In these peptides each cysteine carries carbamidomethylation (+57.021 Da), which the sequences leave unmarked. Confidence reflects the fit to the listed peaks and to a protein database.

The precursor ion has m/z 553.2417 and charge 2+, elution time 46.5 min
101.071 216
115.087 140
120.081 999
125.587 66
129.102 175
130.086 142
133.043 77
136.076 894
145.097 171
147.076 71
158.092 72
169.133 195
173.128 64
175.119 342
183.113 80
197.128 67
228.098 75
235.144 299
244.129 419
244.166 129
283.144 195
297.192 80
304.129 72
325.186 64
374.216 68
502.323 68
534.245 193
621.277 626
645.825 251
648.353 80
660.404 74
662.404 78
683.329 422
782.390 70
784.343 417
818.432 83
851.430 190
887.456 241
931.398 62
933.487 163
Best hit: SSFYSCAAGR
Conf.: 0.99
Modified residues: only the fixed ones; Molecular formula: C46H68N14O16S; Precursor error: +2.7 ppm; Intensity explained: 48%; Backbone bonds with an ion: 6 of 9; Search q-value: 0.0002; Taxon: Homo sapiens
Assignments: y1 (175.119); y4 (374.216); y5 (534.245); y6 (621.277); y7 (784.343); y8 (931.398); y1-NH3 (158.092); b3-H2O (304.129); a2 (147.076); immonium F (120.081); immonium C(cam) (133.043); immonium Y (136.076)

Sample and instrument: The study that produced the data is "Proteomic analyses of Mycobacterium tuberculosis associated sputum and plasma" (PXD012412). The study covers Mycobacterium tuberculosis and Homo sapiens. Recorded for this sample: extract: FASP tryptic digest. Proteolysis: trypsin. Acquisition details: instrument Q Exactive, fragmentation HCD.